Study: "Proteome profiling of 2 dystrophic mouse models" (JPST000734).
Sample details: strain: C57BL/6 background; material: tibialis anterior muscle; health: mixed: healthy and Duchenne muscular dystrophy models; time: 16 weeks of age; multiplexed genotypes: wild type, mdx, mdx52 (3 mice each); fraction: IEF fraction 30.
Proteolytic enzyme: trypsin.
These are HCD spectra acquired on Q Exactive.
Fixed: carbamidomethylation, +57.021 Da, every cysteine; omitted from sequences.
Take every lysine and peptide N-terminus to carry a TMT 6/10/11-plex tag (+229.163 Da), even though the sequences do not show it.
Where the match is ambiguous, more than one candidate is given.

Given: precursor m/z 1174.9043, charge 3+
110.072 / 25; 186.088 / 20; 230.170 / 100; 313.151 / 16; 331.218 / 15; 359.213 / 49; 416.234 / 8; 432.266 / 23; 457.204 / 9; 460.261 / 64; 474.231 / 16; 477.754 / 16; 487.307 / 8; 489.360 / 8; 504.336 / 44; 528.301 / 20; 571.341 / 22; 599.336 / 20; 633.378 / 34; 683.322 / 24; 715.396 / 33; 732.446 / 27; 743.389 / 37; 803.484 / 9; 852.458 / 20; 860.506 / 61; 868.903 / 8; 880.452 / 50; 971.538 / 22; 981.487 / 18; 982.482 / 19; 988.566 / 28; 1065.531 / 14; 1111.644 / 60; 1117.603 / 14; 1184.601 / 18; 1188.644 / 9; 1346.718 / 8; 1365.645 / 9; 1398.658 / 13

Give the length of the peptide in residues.
It contains 29 residues.

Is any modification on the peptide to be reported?
No, there is none to report.

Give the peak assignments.
504.336 is y2 | 633.378 is y3 | 732.446 is y4 | 803.484 is y5 | 860.506 is y6 | 988.566 is y7 | 1117.603 is y8 | 1188.644 is y9 | 1346.718 is y11 | 359.213 is b1 | 460.261 is b2 | 743.389 is b4 | 880.452 is b5 | 1065.531 is b7 | 1365.645 is b10 | 683.322 is b10 2+ | 487.307 is y2-NH3 | 971.538 is y7-NH3 | 331.218 is a1 | 432.266 is a2 | 715.396 is a4 | 852.458 is a5 | 186.088 is internal-GQ | 313.151 is internal-PSQ | 110.072 is imm. H | 230.170 is whole tag

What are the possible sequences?
ETPWHGQGQDQGQGPSQESAAEQGAVEKQ
Est. probability: 99%

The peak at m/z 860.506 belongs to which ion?
m/z 860.506 represents y6, namely the last 6 residues (GAVEKQ), charge 1+.